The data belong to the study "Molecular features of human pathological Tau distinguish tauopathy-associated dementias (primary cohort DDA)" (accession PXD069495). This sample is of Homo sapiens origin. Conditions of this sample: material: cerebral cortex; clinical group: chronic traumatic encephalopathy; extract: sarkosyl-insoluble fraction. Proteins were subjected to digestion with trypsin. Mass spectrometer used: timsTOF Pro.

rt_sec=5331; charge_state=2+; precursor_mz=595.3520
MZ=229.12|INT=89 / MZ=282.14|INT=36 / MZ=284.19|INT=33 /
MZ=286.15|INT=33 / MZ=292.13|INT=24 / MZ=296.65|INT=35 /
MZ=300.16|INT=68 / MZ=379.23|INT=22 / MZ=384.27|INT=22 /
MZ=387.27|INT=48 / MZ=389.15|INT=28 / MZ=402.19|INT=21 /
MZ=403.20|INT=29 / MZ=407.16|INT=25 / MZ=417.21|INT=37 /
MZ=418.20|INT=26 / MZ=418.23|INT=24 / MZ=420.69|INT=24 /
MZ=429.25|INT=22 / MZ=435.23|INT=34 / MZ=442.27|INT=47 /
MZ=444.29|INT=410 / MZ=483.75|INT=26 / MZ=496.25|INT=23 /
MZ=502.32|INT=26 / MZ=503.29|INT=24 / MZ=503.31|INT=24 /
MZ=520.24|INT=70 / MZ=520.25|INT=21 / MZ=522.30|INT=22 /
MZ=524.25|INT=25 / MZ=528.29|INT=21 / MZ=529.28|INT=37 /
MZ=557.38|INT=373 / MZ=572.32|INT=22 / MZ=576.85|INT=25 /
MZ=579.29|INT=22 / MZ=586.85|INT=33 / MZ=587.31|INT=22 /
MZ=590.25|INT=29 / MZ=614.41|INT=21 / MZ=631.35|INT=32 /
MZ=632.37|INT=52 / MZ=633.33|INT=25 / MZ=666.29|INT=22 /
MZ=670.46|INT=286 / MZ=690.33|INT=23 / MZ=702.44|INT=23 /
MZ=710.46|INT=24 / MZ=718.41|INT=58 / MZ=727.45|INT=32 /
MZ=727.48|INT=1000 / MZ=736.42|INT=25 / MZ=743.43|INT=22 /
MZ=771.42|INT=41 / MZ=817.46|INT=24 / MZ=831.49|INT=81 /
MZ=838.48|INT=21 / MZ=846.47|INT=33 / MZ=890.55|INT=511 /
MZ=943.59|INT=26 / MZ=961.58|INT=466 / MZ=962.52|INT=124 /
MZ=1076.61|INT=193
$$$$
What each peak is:
m/z 229.12: b(2)
m/z 282.14: b(3)-H2O
m/z 300.16: b(3)
m/z 387.27: y(3)
m/z 407.16: int DAYG
m/z 444.29: y(4)
m/z 520.24: b(5)
m/z 557.38: y(5)
m/z 633.33: b(6)
m/z 670.46: y(6)
m/z 710.46: y(7)-NH3
m/z 727.48: y(7)
m/z 890.55: y(8)
m/z 961.58: y(9)
m/z 1076.61: y(10)
First choice: LDAYGLLGVLR - 0.99
Share of listed intensity explained: 70%
Backbone bonds with an ion: 8 of 10
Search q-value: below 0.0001
Taxon: Homo sapiens